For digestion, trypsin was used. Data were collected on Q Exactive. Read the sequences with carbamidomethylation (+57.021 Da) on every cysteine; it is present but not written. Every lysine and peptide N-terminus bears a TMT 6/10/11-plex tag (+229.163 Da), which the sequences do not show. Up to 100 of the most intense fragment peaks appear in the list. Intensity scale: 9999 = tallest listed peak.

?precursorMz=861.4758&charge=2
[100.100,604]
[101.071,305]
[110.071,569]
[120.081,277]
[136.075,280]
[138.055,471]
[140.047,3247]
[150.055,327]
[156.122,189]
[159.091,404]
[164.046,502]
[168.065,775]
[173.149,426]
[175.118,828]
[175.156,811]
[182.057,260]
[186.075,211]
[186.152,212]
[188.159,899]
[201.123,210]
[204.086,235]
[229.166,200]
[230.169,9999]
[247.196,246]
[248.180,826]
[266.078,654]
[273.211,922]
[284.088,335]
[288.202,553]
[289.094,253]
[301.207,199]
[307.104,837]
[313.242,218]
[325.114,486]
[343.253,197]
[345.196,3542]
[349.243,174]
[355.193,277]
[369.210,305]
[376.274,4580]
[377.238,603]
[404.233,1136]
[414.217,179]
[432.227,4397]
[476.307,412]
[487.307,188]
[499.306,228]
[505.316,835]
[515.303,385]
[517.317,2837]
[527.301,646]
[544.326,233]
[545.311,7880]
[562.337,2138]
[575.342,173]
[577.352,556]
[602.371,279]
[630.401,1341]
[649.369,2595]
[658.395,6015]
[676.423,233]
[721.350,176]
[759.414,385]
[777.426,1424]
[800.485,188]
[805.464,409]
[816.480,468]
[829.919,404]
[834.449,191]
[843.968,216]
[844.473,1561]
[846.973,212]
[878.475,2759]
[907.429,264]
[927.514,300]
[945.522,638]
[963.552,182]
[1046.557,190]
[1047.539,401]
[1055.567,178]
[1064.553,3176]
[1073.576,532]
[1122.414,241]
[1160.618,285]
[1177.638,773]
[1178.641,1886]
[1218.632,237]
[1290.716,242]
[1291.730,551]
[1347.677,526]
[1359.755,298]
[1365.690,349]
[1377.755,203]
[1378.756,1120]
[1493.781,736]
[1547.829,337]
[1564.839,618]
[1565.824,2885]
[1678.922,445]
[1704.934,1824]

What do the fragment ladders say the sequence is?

Precursor m/z 861.4758, charge 2+, neutral mass 1720.937 Da.

y ladder as read from the C-terminus, with water plus a proton (19.018) as the base:
y1 376.274: +357.256 = K(+229.16)
y2 505.316: +129.042 = E
y3 562.337: +57.021 = G
y4 649.369: +87.032 = S
y5 777.426: +128.057 = Q
y6 878.475: +101.049 = T
y7 1064.553: +186.078 = W
y8 1177.638: +113.085 = L/I
y9 1290.716: +113.078 = L/I
y10 1377.755: +87.039 = S
Last y -> MH+ (whole peptide): 344.19 = D with the terminal +229.16

b-ion series, N-terminus onward, starting at 1.007 (a proton):
b1 345.196: +344.189 = D with the terminal +229.16
b2 432.227: +87.031 = S
b3 545.311: +113.084 = L/I
b4 658.395: +113.084 = L/I
b5 844.473: +186.078 = W
b6 945.522: +101.049 = T
b7 1073.576: +128.054 = Q
b8 1160.618: +87.042 = S
Gap from the last b ion to MH+ - H2O: 543.32 = a gap, not read here

Peptide match DSLIWTQSGEK; calc. mass 1720.940 Da. Caveat: nothing in these steps tells L from I.

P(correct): 99%
Matched peaks: 101.071 = imm(Q); 159.091 = imm(W); 201.123 = internal-SL; 230.169 = intact tag; 345.196 = b1; 376.274 = y1; 404.233 = a2; 414.217 = b2-H2O; 432.227 = b2; 487.307 = y2-H2O; 505.316 = y2; 517.317 = a3; 527.301 = b3-H2O; 544.326 = y3-H2O; 545.311 = b3; 562.337 = y3; 630.401 = a4; 649.369 = y4; 658.395 = b4; 759.414 = y5-H2O; 777.426 = y5; 816.480 = a5; 844.473 = b5; 878.475 = y6; 927.514 = b6-H2O; 945.522 = b6; 1055.567 = b7-H2O; 1064.553 = y7; 1073.576 = b7; 1160.618 = b8; 1177.638 = y8; 1290.716 = y9; 1377.755 = y10